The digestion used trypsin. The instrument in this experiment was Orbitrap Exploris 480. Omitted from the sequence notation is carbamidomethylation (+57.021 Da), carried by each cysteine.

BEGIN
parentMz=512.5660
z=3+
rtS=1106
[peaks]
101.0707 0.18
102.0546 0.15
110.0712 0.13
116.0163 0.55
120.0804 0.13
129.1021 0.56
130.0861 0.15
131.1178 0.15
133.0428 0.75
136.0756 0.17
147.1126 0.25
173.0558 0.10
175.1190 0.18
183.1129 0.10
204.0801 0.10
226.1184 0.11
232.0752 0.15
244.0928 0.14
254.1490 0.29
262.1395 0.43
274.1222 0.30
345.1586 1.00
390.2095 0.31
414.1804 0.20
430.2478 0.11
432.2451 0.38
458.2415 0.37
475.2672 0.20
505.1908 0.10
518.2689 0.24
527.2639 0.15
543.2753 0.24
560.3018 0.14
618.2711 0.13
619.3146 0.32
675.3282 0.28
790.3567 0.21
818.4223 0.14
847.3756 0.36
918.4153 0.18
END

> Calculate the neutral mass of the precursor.
1534.676 Da, where the mass equals 3 times (m/z − 1.00728).

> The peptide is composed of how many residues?
Length: 14 residues.

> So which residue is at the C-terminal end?
Residue: lysine (K).

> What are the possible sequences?
LCALCAGDDQGLDK, probability 0.99

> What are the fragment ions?
101.07 is immonium Q | 129.10 is y1-H2O | 130.09 is y1-NH3 | 133.04 is immonium C(cam) | 147.11 is y1 | 173.06 is int. GD | 204.08 is int. CA-CO | 232.08 is int. CA | 244.09 is int. DQ | 262.14 is y2 | 274.12 is b2 | 345.16 is b3 | 430.25 is a4 | 432.25 is y4 | 458.24 is b4 | 505.19 is int. CALC | 543.28 is y5-NH3 | 560.30 is y5 | 618.27 is b5 | 675.33 is y6 | 790.36 is y7 | 847.38 is y8 | 918.42 is y9

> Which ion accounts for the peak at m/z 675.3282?
The signal at m/z 675.3282 is annotated y6: the last 6 residues (DQGLDK), charge 1+.

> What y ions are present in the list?
y1, y2, y4, y5, y6, y7, y8 and y9.

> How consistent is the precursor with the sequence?
Theoretical m/z 512.5658; mass error +0.4 ppm.